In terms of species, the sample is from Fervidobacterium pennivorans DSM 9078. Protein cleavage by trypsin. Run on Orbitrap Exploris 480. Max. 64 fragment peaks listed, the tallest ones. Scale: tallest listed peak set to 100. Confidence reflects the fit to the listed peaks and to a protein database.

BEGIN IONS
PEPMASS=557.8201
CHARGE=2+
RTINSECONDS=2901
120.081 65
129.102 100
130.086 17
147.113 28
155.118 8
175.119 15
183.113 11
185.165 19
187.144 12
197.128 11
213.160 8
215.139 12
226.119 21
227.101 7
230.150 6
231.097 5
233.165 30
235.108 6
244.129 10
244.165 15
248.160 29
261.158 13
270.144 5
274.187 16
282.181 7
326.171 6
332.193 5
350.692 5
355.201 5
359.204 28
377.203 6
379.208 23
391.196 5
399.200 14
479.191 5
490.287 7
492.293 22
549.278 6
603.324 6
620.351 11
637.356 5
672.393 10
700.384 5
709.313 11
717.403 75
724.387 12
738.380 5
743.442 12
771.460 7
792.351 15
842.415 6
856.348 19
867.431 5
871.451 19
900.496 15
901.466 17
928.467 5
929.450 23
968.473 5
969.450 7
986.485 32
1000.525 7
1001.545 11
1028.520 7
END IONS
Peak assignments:
y1 147.113
y2 244.165
y6 672.393
y7 771.460
y8 900.496
y9 1001.545
b2 215.139
y1-H2O 129.102
y1-NH3 130.086
y3-H2O 355.201
b2-H2O 197.128
b3-H2O 326.171
a2 187.144
First choice: ITEVLSVEPK
How sure: confident
Molecular formula: C50H87N11O17 | Mass error: -2.2 ppm | Intensity explained: 26% | Bond coverage: 6 of 9 | Protein: ABC-type multidrug transport system, ATPase and permease component (Ferpe_0390, H9UAI7) | Protein positions: 305-314
Looks chimeric with: KDFSFLETK (2+), giving b2 244.129, y2 248.160, y3 377.203, b3 391.196, y4 490.287, y5 637.356, y6 724.387, b6 738.380, y7 871.451, b8 968.473, y8 986.485